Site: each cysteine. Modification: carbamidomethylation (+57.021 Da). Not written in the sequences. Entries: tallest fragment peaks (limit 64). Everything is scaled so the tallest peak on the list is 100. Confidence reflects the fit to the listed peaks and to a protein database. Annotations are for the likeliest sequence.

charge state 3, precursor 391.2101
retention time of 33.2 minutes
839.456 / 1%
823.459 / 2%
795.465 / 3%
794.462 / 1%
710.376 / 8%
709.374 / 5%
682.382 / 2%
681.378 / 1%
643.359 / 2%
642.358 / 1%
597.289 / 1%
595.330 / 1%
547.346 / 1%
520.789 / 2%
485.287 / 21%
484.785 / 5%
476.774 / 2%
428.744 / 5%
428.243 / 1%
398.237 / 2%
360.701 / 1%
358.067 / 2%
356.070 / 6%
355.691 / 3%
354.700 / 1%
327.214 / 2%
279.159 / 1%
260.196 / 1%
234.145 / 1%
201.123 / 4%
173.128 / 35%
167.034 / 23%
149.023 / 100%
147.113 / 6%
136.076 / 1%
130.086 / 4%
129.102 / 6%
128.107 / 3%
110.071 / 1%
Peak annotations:
m/z 110.071: imm(H)
m/z 129.102: y1-H2O
m/z 130.086: y1-NH3
m/z 147.113: y1
m/z 234.145: y2
m/z 520.789: y10^2
m/z 547.346: y5
Ranked matches:
* MGADHIIVTSK 0.90
Molecular formula: C50H86N14O16S
Explained intensity: 8%
Bonds covered: 4 of 10
Species: Phaffia rhodozyma
Measured neutral mass: 1170.608 Da

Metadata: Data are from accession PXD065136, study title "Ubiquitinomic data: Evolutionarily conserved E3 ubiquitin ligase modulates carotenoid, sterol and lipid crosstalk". Sample origin: Phaffia rhodozyma. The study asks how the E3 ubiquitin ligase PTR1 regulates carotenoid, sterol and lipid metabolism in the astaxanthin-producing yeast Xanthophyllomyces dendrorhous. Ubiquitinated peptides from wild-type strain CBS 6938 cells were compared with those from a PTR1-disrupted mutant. Proteins were extracted from 12 h cultures in urea buffer, alkylated with iodoacetamide, digested with trypsin and desalted on C18. K-ε-GG peptides were enriched by antibody. Analysis used nanoLC C18 on a Q Exactive HF-X in positive mode, DDA top20 with HCD. Conditions of this sample: strain: CBS 6938; genotype: wild type; material: cells; time: 12 h culture; extract: K-ε-GG ubiquitin remnant peptide enrichment. Protease: trypsin. Note that the data were acquired on Q Exactive HF-X with HCD fragmentation.